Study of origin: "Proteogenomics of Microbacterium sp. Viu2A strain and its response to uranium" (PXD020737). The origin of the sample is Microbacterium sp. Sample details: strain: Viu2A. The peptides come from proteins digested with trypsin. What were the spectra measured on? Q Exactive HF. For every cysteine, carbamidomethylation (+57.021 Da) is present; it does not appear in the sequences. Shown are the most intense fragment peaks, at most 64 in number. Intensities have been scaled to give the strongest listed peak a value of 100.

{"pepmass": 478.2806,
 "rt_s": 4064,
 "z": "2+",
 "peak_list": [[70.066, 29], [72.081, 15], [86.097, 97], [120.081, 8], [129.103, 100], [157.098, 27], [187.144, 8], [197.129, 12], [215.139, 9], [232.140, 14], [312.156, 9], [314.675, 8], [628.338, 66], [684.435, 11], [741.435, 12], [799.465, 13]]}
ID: LTLPLADGR
Confidence: 90%
Theoretical neutral mass: 954.5498 Da
Identified fragments:
m/z 86.097: immonium L/I
m/z 628.338: y6
m/z 70.066: immonium P
m/z 232.140: y2
m/z 741.435: y7
m/z 197.129: b2-H2O
m/z 215.139: b2
m/z 314.675: y6^2+
m/z 187.144: a2